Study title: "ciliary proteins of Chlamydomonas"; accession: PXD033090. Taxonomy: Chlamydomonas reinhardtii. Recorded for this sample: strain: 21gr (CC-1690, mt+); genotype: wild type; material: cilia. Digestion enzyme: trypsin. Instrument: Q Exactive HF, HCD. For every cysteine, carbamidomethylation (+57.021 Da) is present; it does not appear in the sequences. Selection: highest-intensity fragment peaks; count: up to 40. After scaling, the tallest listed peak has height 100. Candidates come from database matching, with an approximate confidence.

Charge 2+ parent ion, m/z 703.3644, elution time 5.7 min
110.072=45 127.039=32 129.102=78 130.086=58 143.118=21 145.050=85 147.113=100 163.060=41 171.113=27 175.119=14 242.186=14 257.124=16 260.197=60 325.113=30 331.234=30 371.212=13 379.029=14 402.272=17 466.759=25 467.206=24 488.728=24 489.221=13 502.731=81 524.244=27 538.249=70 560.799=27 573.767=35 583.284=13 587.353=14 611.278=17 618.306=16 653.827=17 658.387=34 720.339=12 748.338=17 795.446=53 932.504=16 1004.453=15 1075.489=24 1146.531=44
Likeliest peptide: VADSTHHANAAALK (0.99)
Modified residues: none
Chemical formula: C59H96N20O20
Error: +2.3 ppm
Share of listed intensity explained: 76%
Backbone bonds with an ion: 11 of 13
Protein: Intraflagellar transport protein 172 (IFT172, Q5DM57)
Organism: Chlamydomonas reinhardtii
Neutral mass: 1404.714 Da
Residues whose order the peaks leave open: S4-T5, N9-A10
Fragment annotation: 147.113 = y1 +K; 260.197 = y2 +L; 331.234 = y3 +A; 402.272 = y4 +A; 587.353 = y6 +NA; 658.387 = y7 +A; 795.446 = y8 +H; 932.504 = y9 +H; 466.759 = y9++; 560.799 = y11++ +ST; 618.306 = y12++ +D; 653.827 = y13++ +A; 171.113 = b2 +VA; 611.278 = b6; 748.338 = b7 +H; 1004.453 = b10 +ANA; 502.731 = b10++; 1075.489 = b11 +A; 538.249 = b11++; 1146.531 = b12 +A; 573.767 = b12++; 129.102 = y1-H2O; 130.086 = y1-NH3; 242.186 = y2-H2O; 143.118 = a2; 583.284 = a6; 720.339 = a7; 257.124 = internal ANA; 110.072 = H immonium